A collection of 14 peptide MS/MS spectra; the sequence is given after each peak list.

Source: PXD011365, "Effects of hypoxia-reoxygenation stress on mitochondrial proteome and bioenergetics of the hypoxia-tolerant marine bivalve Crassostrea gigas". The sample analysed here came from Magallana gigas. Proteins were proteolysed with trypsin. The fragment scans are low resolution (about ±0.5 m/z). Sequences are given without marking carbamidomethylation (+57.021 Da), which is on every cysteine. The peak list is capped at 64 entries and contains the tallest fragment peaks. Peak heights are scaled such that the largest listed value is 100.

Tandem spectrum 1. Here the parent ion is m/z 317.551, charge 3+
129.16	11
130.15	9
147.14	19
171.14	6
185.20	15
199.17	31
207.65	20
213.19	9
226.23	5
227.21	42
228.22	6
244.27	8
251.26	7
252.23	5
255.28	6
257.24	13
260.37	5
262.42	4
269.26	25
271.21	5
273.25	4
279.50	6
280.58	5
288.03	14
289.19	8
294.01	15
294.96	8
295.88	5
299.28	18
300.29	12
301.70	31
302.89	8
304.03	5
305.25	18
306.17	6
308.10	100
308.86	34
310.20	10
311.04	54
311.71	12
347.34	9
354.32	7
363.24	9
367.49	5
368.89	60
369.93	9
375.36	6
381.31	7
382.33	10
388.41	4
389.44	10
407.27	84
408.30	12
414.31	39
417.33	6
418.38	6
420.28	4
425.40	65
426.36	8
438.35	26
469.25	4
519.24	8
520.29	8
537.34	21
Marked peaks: {"147.14": "y1", "244.27": "y2", "414.31": "y4", "207.65": "y4++", "257.24": "y5++", "363.24": "y7++", "438.35": "b4", "537.34": "b5", "269.26": "b5++", "129.16": "y1-H2O", "311.71": "p-H2O+++"}
Likeliest peptide: KPLVVVAPK
Match confidence: probable
Cleavages seen: 5 of 8
Observed mass: 949.631 Da
Residues whose order the peaks leave open: K1-P2, L3-V4, V6-A7

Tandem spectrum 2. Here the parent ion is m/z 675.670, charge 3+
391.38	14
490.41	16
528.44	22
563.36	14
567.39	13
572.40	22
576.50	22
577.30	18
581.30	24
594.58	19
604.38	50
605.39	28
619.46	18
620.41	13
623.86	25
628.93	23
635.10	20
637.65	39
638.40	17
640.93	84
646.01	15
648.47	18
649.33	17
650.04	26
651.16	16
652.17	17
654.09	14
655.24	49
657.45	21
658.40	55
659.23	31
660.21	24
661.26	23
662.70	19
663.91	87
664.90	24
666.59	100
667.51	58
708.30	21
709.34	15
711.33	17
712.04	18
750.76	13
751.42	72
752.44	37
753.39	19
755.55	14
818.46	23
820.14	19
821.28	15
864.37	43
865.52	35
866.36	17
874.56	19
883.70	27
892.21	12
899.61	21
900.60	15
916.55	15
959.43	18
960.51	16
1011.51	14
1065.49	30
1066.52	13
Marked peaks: {"490.41": "y4", "604.38": "y6", "751.42": "y7", "864.37": "y8", "1011.51": "y9", "581.30": "b11++", "637.65": "b12++", "711.33": "b13++", "883.70": "b17++", "752.44": "y7 M+1"}
Likeliest peptide: HGSDKEVSSSFIFGGTELK
Match confidence: confident
Cleavages seen: 6 of 18
Observed mass: 2023.988 Da
Residues whose order the peaks leave open: H1-S10, T16-E17, L18-K19

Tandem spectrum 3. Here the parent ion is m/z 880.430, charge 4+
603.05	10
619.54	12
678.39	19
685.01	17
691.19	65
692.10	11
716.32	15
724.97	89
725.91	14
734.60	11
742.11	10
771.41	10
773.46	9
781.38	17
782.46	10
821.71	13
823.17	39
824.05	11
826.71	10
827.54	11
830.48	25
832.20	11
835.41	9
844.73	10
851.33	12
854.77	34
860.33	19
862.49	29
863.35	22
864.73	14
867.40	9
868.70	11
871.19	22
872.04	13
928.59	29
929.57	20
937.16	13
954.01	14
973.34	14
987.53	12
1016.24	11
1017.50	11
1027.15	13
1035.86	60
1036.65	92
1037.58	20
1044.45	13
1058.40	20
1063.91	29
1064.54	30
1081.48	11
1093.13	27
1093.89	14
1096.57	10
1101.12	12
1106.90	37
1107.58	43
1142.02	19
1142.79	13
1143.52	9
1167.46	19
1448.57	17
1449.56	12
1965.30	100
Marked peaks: {"928.59": "y9", "823.17": "y15++", "937.16": "y17++", "987.53": "y18++", "1035.86": "y19++", "691.19": "y19+++", "1063.91": "y30+++", "1106.90": "y31+++", "1448.57": "b14", "724.97": "b14++", "773.46": "b15++", "1027.15": "y19-H2O++", "929.57": "y9 M+1", "1449.56": "b14 M+1"}
Likeliest peptide: SLEGSENSKGTDNEPTDLYDEPLVPVSSKPSVK
Match confidence: probable
Cleavages seen: 7 of 32
Observed mass: 3517.691 Da
Residues whose order the peaks leave open: S1-L2, G4-E14, D17-L18, Y19-V24, P25-K33

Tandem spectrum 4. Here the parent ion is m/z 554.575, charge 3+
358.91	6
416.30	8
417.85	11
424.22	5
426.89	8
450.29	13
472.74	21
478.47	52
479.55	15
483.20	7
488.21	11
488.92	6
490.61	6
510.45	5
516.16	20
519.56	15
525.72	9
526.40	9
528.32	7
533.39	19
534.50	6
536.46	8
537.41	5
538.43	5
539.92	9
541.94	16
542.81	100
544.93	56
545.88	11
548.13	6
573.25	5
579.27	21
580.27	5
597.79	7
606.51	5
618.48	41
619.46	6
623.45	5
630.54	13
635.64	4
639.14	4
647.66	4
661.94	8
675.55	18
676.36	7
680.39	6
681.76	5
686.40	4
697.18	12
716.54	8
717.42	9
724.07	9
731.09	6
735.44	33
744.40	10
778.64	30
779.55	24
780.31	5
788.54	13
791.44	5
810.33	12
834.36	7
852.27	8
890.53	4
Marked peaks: {"450.29": "y3", "579.27": "y4", "852.27": "y7", "426.89": "y7++", "697.18": "b6", "810.33": "b7", "533.39": "b10-H2O++", "735.44": "b13-H2O++ or y12-H2O++", "744.40": "y12++ or b13++", "580.27": "y4 M+1"}
Likeliest peptide: SSFDEMIGDTEFQR
Match confidence: probable
Cleavages seen: 4 of 13
Observed mass: 1660.703 Da
Residues whose order the peaks leave open: S1-M6, G8-T10, F12-R14

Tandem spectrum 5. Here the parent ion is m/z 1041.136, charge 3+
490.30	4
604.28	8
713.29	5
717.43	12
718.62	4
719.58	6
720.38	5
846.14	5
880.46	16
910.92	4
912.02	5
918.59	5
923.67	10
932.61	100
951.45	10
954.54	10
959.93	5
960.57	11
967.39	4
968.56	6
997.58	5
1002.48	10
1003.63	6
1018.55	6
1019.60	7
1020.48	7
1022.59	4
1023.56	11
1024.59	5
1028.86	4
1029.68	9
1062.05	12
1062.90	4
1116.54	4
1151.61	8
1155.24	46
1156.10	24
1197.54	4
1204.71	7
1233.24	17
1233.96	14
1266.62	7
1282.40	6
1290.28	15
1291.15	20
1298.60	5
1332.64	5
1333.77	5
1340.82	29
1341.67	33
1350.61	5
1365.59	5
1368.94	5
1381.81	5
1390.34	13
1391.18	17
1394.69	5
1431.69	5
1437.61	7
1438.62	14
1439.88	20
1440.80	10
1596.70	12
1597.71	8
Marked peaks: {"912.02": "y15++", "968.56": "y16++", "1155.24": "y19++", "1233.96": "y21++", "1340.82": "y23++", "960.57": "y25+++", "713.29": "b7"}
Likeliest peptide: IEVVTNGVWSTICDSDWDHDDATVVCK
Match confidence: probable
Cleavages seen: 7 of 26
From protein: Deleted in malignant brain tumors 1 protein (A0A8W8NSU4)
Taxon: Magallana gigas
Observed mass: 3120.386 Da
Residues whose order the peaks leave open: I1-E2, T5-N6, W9-T11, C13-K27

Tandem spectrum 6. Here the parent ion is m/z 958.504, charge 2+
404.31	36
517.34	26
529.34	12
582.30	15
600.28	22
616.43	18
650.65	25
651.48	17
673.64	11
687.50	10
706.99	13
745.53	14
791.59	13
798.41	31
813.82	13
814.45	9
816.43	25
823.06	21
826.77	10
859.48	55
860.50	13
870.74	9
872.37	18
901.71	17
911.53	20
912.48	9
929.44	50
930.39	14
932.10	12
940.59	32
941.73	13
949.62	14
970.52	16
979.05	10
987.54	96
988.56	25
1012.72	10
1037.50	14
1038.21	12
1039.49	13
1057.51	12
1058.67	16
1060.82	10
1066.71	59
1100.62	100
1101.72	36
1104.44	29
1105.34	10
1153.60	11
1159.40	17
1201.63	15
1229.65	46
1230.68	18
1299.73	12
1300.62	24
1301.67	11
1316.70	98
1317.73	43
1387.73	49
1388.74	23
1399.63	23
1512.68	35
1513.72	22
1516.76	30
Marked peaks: {"404.31": "y4", "517.34": "y5", "616.43": "y6", "745.53": "y7", "859.48": "y8", "987.54": "y9", "1100.62": "y10", "1229.65": "y11", "1316.70": "y12", "1387.73": "y13", "1516.76": "y14", "823.06": "y15++", "529.34": "b5", "600.28": "b6", "816.43": "b8", "929.44": "b9", "1057.51": "b10", "1300.62": "b12", "1399.63": "b13", "1512.68": "b14", "970.52": "y9-NH3", "582.30": "b6-H2O", "798.41": "b8-H2O", "911.53": "b9-H2O", "1039.49": "b10-H2O", "1153.60": "b11-H2O", "949.62": "p-H2O++", "860.50": "y8 M+1", "912.48": "b9-H2O M+1", "930.39": "b9 M+1", "988.56": "y9 M+1", "1101.72": "y10 M+1", "1230.68": "y11 M+1", "1301.67": "b12 M+1", "1317.73": "y12 M+1", "1388.74": "y13 M+1", "1513.72": "b14 M+1"}
Likeliest peptide: TGLQEASEIQNEVISAVK
Match confidence: confident
Cleavages seen: 12 of 17
Observed mass: 1914.993 Da
Residues whose order the peaks leave open: T1-L3, S15-K18

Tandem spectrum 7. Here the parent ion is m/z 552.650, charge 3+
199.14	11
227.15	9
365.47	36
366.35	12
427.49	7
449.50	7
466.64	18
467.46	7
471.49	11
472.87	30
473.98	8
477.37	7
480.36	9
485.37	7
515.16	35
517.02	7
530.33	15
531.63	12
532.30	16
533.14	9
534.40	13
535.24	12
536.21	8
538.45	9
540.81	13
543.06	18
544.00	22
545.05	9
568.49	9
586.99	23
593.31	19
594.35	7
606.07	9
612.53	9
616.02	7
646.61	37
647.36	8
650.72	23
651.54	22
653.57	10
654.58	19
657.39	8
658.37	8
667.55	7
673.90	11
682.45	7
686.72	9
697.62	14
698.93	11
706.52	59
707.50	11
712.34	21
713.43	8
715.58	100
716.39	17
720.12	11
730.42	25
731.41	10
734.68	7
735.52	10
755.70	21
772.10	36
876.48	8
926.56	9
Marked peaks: {"480.36": "y4", "593.31": "y5", "730.42": "y6", "472.87": "y8++", "530.33": "y9++", "586.99": "y10++", "650.72": "y11++", "715.58": "y12++", "477.37": "y12+++", "772.10": "y13++", "515.16": "y13+++", "227.15": "b2", "926.56": "b8", "532.30": "b9++", "646.61": "b11++", "720.12": "b12++", "755.70": "b13++", "706.52": "y12-H2O++", "199.14": "a2", "712.34": "b6 or y6-H2O", "594.35": "y5 M+1", "731.41": "y6 M+1"}
Likeliest peptide: ILEKIDTLHLDFAK
Match confidence: confident
Cleavages seen: 12 of 13
From protein: Alpha-actinin, sarcomeric (CGI_10003110, K1RH58)
Taxon: Magallana gigas
Observed mass: 1654.928 Da
Residues whose order the peaks leave open: T7-L8

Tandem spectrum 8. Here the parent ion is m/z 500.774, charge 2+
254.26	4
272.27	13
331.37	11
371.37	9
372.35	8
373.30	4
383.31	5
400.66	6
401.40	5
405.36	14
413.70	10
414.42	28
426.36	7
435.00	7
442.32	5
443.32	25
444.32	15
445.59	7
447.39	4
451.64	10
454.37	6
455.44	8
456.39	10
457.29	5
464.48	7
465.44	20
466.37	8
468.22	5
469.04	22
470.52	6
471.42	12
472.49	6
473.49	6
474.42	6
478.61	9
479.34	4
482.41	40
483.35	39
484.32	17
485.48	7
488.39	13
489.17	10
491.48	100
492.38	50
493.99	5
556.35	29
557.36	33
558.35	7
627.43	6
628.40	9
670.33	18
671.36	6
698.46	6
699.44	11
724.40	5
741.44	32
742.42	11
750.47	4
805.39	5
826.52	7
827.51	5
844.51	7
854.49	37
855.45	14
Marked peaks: {"331.37": "y3", "844.51": "y8", "254.26": "b2", "383.31": "b3", "454.37": "b4", "670.33": "b6", "741.44": "b7", "371.37": "b7++", "854.49": "b8", "442.32": "y4-H2O", "443.32": "y4-NH3", "724.40": "b7-NH3", "491.48": "p-H2O++", "671.36": "b6 M+1", "742.42": "b7 M+1", "855.45": "b8 M+1"}
Likeliest peptide: RPEASEAIK
Match confidence: confident
Cleavages seen: 7 of 8
Observed mass: 999.533 Da
Residues whose order the peaks leave open: S5-E6

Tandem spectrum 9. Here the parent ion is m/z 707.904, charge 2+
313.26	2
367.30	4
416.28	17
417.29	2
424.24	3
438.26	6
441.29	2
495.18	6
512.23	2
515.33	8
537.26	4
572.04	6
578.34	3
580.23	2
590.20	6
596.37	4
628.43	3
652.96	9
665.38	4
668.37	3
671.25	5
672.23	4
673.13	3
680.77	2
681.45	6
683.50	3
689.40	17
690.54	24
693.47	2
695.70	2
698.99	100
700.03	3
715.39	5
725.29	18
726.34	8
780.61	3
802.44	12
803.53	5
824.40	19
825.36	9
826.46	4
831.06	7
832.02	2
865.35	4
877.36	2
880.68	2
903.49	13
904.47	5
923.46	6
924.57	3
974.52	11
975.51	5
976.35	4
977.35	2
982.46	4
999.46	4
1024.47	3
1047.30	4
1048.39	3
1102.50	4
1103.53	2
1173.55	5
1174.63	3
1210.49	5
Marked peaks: {"416.28": "y4", "515.33": "y5", "628.43": "y6", "715.39": "y7", "802.44": "y8", "903.49": "y9", "974.52": "y10", "1102.50": "y11", "1173.55": "y12", "313.26": "b3", "441.29": "b4", "512.23": "b5", "999.46": "b10", "424.24": "b4-NH3", "495.18": "b5-NH3", "596.37": "b6-NH3", "982.46": "b10-NH3", "698.99": "p-H2O++", "417.29": "y4 M+1", "803.53": "y8 M+1", "904.47": "y9 M+1", "975.51": "y10 M+1", "1103.53": "y11 M+1", "1174.63": "y12 M+1"}
Likeliest peptide: QLAQATSSLVGAIR
Match confidence: confident
Cleavages seen: 9 of 13
Observed mass: 1413.793 Da
Residues whose order the peaks leave open: Q1-L2, G11-R14

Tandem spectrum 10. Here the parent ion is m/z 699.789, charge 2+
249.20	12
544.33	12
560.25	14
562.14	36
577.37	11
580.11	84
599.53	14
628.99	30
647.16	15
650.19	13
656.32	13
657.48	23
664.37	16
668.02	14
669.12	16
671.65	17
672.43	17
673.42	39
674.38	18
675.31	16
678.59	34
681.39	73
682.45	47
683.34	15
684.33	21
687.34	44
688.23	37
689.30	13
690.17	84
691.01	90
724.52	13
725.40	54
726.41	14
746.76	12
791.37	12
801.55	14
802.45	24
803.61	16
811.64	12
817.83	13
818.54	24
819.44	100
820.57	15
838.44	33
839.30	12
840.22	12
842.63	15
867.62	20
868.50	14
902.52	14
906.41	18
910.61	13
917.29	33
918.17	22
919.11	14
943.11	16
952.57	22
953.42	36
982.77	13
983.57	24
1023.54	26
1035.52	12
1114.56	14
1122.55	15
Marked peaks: {"249.20": "y2", "580.11": "y5", "953.42": "y8", "819.44": "b7", "906.41": "b8", "1035.52": "b9", "801.55": "b7-H2O", "802.45": "b7-NH3", "691.01": "p-H2O++", "803.61": "b7-NH3 M+1", "820.57": "b7 M+1"}
Likeliest peptide: MISNPYLSEDDD
Match confidence: probable
Cleavages seen: 5 of 11
Observed mass: 1397.563 Da
Residues whose order the peaks leave open: M1-N4, P5-L7

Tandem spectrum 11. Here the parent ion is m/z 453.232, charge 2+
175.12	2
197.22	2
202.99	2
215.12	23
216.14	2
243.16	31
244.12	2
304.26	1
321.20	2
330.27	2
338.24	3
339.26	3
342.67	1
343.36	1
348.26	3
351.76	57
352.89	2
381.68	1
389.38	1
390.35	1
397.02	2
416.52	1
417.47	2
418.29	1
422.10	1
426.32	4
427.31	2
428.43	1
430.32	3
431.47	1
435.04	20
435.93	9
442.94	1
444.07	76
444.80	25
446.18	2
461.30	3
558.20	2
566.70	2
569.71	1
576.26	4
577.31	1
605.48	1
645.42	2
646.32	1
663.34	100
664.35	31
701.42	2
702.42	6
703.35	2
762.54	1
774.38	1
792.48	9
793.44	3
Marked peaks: {"348.26": "y3", "461.30": "y4", "576.26": "y5", "663.34": "y6", "792.48": "y7", "243.16": "b2", "215.12": "a2", "444.07": "p-H2O++", "577.31": "y5 M+1", "664.35": "y6 M+1", "793.44": "y7 M+1"}
Likeliest peptide: IESDLSNK
Match confidence: confident
Cleavages seen: 5 of 7
Observed mass: 904.449 Da
Residues whose order the peaks leave open: S6-K8

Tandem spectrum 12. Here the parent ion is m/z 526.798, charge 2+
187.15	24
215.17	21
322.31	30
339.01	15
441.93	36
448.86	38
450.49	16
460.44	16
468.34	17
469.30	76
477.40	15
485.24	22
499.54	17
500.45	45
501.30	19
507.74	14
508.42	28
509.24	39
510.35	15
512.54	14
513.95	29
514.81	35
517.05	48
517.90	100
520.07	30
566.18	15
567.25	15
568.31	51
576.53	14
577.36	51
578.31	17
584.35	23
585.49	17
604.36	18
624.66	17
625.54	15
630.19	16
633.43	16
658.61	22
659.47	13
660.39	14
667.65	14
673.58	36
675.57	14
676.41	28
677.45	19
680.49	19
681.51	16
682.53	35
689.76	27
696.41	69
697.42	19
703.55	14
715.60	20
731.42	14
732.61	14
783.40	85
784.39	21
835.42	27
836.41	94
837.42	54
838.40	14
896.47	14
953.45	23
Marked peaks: {"322.31": "y2", "469.30": "y3", "568.31": "y4", "696.41": "y5", "783.40": "y6", "896.47": "y7", "448.86": "y7++", "953.45": "y8", "477.40": "y8++", "485.24": "b5", "584.35": "b6", "731.42": "b7", "468.34": "b5-NH3 or y8-H2O++", "517.90": "p-H2O++", "697.42": "y5 M+1", "784.39": "y6 M+1"}
Likeliest peptide: VGLSQVFFR
Match confidence: confident
Cleavages seen: 7 of 8
Observed mass: 1051.581 Da
Residues whose order the peaks leave open: F8-R9

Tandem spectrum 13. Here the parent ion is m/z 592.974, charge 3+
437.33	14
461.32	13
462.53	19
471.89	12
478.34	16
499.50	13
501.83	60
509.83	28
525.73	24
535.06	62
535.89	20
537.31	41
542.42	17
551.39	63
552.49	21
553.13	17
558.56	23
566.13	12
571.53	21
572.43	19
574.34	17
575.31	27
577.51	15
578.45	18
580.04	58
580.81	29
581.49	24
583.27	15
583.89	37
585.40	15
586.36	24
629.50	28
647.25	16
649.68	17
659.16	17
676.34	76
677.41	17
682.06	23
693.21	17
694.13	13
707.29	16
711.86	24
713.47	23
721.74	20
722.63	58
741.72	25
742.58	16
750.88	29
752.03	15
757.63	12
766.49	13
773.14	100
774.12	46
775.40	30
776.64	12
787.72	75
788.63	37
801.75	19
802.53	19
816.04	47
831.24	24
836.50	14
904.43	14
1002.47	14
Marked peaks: {"461.32": "y3", "676.34": "y5", "775.40": "y6", "904.43": "y7", "750.88": "y12++", "437.33": "b7++", "1002.47": "b8", "501.83": "b8++", "551.39": "b9++", "816.04": "b13++", "677.41": "y5 M+1"}
Likeliest peptide: YIAHFLQEVSQWQK
Match confidence: confident
Cleavages seen: 6 of 13
Observed mass: 1775.900 Da
Residues whose order the peaks leave open: Y1-I2, A3-Q7, S10-Q11, W12-Q13

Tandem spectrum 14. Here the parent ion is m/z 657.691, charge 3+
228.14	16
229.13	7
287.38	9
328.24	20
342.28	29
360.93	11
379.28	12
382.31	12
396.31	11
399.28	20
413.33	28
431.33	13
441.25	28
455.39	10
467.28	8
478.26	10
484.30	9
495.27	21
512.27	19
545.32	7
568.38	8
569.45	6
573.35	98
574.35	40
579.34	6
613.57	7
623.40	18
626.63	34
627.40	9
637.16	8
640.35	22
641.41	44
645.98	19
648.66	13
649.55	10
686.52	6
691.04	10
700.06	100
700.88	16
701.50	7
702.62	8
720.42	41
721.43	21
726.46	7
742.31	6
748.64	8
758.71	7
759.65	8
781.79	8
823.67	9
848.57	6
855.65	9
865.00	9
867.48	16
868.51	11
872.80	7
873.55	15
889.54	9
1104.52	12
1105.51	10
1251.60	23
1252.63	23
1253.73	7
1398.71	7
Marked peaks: {"573.35": "y5", "287.38": "y5++", "720.42": "y6", "360.93": "y6++", "867.48": "y7", "623.40": "y10++", "702.62": "y12++", "758.71": "y13++", "823.67": "y14++", "872.80": "y15++", "455.39": "b4", "568.38": "b5", "726.46": "b7", "889.54": "b8", "1104.52": "b10", "1251.60": "b11", "626.63": "b11++", "1398.71": "b12", "700.06": "b12++", "748.64": "b13++", "855.65": "b15++", "691.04": "b12-H2O++", "574.35": "y5 M+1", "721.43": "y6 M+1", "868.51": "y7 M+1", "1105.51": "b10 M+1", "1252.63": "b11 M+1"}
Likeliest peptide: LLVELGTYSQFFPITSR
Match confidence: confident
Cleavages seen: 11 of 16
From protein: CUB domain-containing protein (A0A8W8LD51)
Taxon: Magallana gigas
Observed mass: 1970.051 Da
Residues whose order the peaks leave open: G6-T7, S9-Q10, I14-T15, S16-R17